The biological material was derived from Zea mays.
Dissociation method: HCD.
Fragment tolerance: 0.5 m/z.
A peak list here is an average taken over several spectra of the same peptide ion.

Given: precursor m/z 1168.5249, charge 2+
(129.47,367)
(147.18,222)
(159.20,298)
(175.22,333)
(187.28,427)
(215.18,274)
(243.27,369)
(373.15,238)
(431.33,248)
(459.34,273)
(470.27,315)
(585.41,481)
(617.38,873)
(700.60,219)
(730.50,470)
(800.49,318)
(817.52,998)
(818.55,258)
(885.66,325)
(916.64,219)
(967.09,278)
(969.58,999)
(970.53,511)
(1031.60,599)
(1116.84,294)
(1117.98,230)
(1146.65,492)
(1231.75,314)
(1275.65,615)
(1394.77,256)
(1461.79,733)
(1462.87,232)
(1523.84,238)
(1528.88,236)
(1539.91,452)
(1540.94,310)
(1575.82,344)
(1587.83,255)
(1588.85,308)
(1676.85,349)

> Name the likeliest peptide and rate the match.
EGWDATTNWEDTLSLGEQQR 0.99

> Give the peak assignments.
ion	m/z
imm. W	159.20
y1	175.22
b2	187.28
b3	373.15
y3	431.33
b4-H2O	470.27
y5	617.38
y6	730.50
y7-NH3	800.49
y7	817.52
y7 M+1	818.55
y9	1031.60
y10	1146.65
y11	1275.65
y12	1461.79
y12 M+1	1462.87
y13	1575.82
y14	1676.85

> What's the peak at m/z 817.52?
The peak at m/z 817.52 is assigned to y7, which represents the last 7 residues (SLGEQQR), charge 1+.

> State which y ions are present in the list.
y1, y3, y5, y6, y7, y9, y10, y11, y12, y13 and y14.